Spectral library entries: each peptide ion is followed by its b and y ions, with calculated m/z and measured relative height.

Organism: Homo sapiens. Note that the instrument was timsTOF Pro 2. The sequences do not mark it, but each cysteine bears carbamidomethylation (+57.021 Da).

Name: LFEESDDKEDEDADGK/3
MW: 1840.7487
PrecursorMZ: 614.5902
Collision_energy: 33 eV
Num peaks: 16
261.160 51 b2
319.161 27 y3
390.198 21 y4
505.225 31 y5
519.245 16 b4
561.233 32 y10^2+
618.747 45 y11^2+
662.263 40 y12^2+
726.784 30 y13^2+
726.786 100 b12^2+
749.295 20 y7
762.305 37 b13^2+
791.305 51 y14^2+
864.840 29 y15^2+
878.337 33 y8
1121.459 21 y10

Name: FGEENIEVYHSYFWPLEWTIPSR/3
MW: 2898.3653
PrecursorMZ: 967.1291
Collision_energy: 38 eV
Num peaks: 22
359.204 72 y3
501.274 100 y8^2+
549.801 70 y9^2+
573.336 54 y5
577.225 53 b5
642.840 65 y10^2+
653.291 87 b11^2+
690.309 45 b6
716.375 86 y11^2+
759.415 37 y6
888.457 59 y7
901.396 48 b14^2+
949.923 54 b15^2+
1006.465 41 b16^2+
1081.484 17 b9
1098.594 19 y9
1162.081 55 y18^2+
1283.624 27 y20^2+
1284.674 9 y10
1431.742 49 y11
1468.638 47 b12
1594.805 55 y12

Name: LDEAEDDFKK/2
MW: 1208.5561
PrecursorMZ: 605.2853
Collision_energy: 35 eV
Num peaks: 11
229.118 44 b2
275.208 60 y2
358.161 100 b3
422.276 76 y3
429.198 31 b4
537.303 21 y4
652.330 65 y5
781.373 60 y6
852.410 76 y7
981.452 47 y8
1096.479 40 y9

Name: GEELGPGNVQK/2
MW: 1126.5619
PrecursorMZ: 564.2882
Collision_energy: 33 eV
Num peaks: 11
316.114 41 b3
374.240 10 y3
429.198 21 b4
486.219 32 b5
488.283 44 y4
545.304 26 y5
642.357 100 y6
699.378 72 y7
754.337 29 b8
812.462 27 y8
941.505 49 y9